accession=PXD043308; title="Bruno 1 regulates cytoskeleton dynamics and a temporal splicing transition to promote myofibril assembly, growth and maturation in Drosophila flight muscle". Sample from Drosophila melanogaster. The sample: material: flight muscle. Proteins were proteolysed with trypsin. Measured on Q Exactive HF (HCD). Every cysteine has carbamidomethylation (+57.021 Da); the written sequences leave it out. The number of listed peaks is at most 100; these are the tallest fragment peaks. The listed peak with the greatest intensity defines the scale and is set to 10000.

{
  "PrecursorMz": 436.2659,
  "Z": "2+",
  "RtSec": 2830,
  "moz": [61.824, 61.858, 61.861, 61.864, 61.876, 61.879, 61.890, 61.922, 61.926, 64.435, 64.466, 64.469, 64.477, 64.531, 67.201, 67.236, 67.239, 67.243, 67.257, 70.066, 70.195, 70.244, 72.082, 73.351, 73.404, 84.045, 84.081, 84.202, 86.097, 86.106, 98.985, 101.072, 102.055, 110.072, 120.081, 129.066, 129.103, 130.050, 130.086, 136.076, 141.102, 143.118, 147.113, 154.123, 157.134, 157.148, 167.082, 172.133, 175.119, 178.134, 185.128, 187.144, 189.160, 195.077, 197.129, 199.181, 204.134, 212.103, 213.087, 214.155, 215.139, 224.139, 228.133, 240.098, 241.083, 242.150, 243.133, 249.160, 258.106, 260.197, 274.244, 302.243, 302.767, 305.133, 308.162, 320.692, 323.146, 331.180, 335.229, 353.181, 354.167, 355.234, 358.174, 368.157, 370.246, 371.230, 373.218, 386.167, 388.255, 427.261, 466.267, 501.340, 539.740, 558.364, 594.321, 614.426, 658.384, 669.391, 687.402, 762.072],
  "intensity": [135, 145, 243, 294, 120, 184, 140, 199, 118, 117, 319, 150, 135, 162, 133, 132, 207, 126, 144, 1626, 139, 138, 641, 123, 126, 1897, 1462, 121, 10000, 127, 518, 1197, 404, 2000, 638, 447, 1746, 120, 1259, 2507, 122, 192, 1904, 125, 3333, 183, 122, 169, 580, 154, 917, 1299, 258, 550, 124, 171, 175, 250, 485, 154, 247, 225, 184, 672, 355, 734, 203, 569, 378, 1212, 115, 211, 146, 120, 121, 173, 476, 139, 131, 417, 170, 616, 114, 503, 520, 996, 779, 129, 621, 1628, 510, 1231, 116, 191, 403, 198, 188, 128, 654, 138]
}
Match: QELLQLK
Certainty: 0.99
Also possible: n/a
Elemental formula: C39H70N10O12; Calculated monoisotopic mass: 870.5175 Da; Mass error: -0.3 ppm; Bond coverage: 5 of 6; Source protein: LP06106p (Dmel\CG1850, A1Z6W6); Location: 517-523; Protein's organism: Drosophila melanogaster; Precursor neutral mass: 870.517 Da
Identified fragments: 84.045: imm(E-H2O) | 84.081: imm(K-NH3) | 86.097: imm(L/I) | 101.072: a1 | 102.055: imm(E) | 129.103: y1-H2O | 130.086: y1-NH3 | 147.113: y1 | 240.098: b2-H2O | 241.083: b2-NH3 | 258.106: b2 | 260.197: y2 | 353.181: b3-H2O | 354.167: b3-NH3 | 355.234: internal LLQ | 370.246: y3-H2O | 371.230: y3-NH3 | 388.255: y3 | 427.261: precursor-H2O 2+ | 466.267: b4-H2O | 501.340: y4 | 594.321: b5-H2O | 614.426: y5